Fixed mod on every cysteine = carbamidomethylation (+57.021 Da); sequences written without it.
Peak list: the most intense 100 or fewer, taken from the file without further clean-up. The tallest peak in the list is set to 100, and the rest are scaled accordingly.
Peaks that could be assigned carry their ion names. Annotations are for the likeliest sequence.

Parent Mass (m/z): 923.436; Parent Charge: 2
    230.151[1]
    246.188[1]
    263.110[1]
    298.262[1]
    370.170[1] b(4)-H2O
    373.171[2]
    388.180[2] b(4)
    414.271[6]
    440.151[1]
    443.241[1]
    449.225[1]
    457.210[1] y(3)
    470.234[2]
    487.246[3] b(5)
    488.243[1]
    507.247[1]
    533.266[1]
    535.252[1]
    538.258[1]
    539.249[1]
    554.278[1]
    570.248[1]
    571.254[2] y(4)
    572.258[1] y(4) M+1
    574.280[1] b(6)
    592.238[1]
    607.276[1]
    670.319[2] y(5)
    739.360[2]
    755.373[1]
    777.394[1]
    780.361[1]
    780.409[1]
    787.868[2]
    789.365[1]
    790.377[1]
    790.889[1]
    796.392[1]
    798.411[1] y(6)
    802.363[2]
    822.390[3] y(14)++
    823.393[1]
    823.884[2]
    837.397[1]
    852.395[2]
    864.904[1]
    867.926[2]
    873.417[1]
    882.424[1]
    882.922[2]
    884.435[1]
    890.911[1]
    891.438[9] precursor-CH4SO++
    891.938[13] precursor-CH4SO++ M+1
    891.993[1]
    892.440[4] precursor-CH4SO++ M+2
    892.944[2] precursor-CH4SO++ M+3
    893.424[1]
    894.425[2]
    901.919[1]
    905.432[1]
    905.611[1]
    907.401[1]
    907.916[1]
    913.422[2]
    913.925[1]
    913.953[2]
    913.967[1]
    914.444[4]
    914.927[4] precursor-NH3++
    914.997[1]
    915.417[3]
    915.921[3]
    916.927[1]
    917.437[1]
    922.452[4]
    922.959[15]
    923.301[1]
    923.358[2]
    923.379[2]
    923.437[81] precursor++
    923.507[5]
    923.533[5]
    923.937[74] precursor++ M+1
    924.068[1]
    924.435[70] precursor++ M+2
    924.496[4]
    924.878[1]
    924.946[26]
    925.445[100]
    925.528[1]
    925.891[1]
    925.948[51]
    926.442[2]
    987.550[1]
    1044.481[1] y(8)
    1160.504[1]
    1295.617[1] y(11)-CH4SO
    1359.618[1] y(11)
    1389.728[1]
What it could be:
* TTANVSLDMDKVNYM[Oxidation]K | 90%
Elemental formula: C77H128N20O28S2; Theoretical neutral mass: 1844.8648 Da; Intensity explained: 47%; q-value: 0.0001

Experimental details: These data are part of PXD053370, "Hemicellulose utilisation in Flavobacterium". The sample comes from Flavobacterium sp. F52. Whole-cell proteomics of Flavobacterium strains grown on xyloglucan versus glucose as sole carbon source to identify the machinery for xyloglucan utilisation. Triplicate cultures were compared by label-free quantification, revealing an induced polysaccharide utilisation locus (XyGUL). Protease for the digest: trypsin. Acquisition was done on Orbitrap Fusion.